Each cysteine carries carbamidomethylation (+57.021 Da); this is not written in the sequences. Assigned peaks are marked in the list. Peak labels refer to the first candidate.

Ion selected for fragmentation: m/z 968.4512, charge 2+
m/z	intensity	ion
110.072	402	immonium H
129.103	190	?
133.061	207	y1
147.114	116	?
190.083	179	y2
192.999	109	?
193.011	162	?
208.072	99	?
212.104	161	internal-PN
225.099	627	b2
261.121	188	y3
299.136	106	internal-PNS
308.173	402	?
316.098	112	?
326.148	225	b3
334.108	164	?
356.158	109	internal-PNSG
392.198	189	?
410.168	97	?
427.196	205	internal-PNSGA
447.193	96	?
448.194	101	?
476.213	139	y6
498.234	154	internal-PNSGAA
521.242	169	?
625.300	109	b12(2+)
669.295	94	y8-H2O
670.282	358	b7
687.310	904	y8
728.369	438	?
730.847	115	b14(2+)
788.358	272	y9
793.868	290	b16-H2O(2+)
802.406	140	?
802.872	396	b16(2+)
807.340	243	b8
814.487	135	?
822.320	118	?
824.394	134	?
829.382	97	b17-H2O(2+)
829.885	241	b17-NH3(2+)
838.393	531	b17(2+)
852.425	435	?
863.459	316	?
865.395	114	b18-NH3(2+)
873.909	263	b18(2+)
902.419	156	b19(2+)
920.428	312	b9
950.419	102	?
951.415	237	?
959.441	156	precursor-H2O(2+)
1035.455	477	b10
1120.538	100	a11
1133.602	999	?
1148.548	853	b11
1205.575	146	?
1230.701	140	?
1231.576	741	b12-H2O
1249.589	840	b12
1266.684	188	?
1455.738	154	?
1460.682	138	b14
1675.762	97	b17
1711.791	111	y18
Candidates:
* SHTSEGAHLDITPNSGAAGN (confident, 99%)
Mods: none | Formula: C78H122N26O32 | Calculated monoisotopic mass: 1934.8718 Da | Precursor error: +8.3 ppm | Explained intensity: 65% | Backbone bonds with an ion: 13 of 19 | From protein: Protein NDRG1 (NDRG1, Q92597) | Taxon: Homo sapiens | Measured neutral mass: 1934.888 Da | Stretches of unproven order: S1-H2, S4-A7, P13-N14, S15-G16

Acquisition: The sample was prepared from Homo sapiens. Experimental condition: material: saliva; clinical group: healthy; fraction: 1. Which fragmentation method? HCD.